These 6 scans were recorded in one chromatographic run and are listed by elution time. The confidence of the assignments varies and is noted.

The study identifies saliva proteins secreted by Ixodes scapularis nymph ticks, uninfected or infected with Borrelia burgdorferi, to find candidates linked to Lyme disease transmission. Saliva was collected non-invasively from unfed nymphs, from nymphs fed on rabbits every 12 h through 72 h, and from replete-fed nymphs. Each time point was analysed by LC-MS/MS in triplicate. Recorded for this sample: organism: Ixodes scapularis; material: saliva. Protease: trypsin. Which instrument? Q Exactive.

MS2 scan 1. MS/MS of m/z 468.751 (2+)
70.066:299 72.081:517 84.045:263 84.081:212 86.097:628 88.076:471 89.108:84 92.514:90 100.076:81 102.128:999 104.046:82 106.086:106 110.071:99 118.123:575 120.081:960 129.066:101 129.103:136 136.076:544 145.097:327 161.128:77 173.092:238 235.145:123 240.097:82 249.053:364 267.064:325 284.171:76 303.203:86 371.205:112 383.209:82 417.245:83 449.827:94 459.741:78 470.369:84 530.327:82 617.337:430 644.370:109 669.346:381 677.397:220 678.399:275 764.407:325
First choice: ATFFVSHK (prob. 45%)
Measured neutral mass: 935.487 Da
Assignments:
72.081,imm V
84.081,imm K-NH3
110.071,imm H
120.081,imm F
129.103,y1-H2O
145.097,a2
173.092,b2
284.171,y2
371.205,y3
459.741,p-H2O^2+
617.337,y5
764.407,y6

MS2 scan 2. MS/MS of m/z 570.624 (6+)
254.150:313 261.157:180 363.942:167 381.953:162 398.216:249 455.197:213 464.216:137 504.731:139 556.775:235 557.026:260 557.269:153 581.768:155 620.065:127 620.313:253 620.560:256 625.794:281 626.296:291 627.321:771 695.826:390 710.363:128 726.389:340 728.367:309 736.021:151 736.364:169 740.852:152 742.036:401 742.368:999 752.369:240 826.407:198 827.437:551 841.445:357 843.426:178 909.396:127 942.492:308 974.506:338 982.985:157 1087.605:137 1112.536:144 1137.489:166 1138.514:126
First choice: VDGNKVDLTPGVPYSHTAHDVELFTVTQHNK (prob. 90%)
Mods: none
Formula: C151H232N42O49
Cleavages seen: 11 of 30
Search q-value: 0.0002
Protein: Putative vitellogenin-2 (A0A4D5RGL4)
Residues: 1432-1462
Species: Ixodes scapularis
Measured neutral mass: 3417.700 Da
Residues whose order the peaks leave open: V1-D7, P10-V12, P13-E22, T27-Q28, N30-K31
Assignments:
254.150,int PGV
261.157,y2
398.216,y3
627.321,y5
726.389,y6
728.367,b7
742.036,y19^3+
742.368,y19^3+ 13C
826.407,y22^3+
827.437,y7
841.445,b8
942.492,b9
974.506,y8
1087.605,y9
1112.536,y19^2+

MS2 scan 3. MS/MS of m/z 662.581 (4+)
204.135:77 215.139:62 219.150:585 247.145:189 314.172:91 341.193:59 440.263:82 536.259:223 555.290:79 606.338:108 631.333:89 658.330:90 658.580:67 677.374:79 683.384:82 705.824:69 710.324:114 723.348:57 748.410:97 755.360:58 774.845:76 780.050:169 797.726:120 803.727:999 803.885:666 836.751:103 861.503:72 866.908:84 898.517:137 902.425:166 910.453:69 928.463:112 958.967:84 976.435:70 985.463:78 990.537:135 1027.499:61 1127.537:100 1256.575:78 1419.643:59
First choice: ELKEIEDALPVTDREYDHVYGR (prob. 60%)
Measured neutral mass: 2646.295 Da
Assignments:
215.139,a2
536.259,y13^3+
631.333,y5
658.330,p-NH3^4+
658.580,p-NH3^4+ 13C
705.824,y11^2+
755.360,y12^2+
803.885,y13^2+
910.453,b8-H2O
928.463,b8

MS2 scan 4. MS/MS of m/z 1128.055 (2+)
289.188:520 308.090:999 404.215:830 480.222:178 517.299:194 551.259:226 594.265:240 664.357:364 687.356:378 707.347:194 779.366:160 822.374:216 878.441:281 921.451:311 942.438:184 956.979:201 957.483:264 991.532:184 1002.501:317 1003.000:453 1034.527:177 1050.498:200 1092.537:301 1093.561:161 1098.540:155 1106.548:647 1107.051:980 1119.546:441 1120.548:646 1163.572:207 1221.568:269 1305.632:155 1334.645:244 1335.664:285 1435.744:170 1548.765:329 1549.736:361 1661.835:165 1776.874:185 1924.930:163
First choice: no peptide assigned
Measured neutral mass: 2254.095 Da

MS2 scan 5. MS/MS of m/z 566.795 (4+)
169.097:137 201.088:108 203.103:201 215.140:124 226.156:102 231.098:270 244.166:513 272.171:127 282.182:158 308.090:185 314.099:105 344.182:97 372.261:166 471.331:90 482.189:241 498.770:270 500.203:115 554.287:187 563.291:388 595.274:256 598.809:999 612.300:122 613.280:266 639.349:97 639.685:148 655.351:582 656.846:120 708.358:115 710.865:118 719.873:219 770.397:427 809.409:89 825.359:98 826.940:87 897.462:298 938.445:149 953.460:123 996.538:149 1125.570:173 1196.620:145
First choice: ENSPALLTELAEVC[+57.0215]EHVKPK (prob. 98%)
Mods: carbamidomethylation on C14
Formula: C98H162N26O33S
Cleavages seen: 11 of 19
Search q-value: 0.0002
Measured neutral mass: 2263.151 Da
Residues whose order the peaks leave open: E1-L6, C14-H16, P19-K20
Assignments:
169.097,int PA
201.088,int AE
203.103,int TE-CO
215.140,int LT
226.156,y2-H2O
231.098,int TE
244.166,y2
282.182,int PAL
314.099,b3-NH3
344.182,int LTE
372.261,y3
471.331,y4
482.189,b5-NH3
498.770,y8^2+
554.287,y9-H2O^2+
563.291,y9^2+
595.274,b6-NH3
598.809,y10^2+
612.300,b6
655.351,y11^2+
708.358,b7-NH3
710.865,y12-H2O^2+
719.873,y12^2+
770.397,y13^2+
809.409,b8-NH3
826.940,y14^2+
897.462,y7
938.445,b9-NH3
996.538,y8
1125.570,y9
1196.620,y10

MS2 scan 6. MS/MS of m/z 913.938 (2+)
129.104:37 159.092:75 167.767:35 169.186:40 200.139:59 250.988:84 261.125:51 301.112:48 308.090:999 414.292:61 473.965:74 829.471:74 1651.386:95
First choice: KGMAQLGQLSFRMAEC[+57.0215] (prob. 55%)
Measured neutral mass: 1825.861 Da
Assignments:
308.090,y2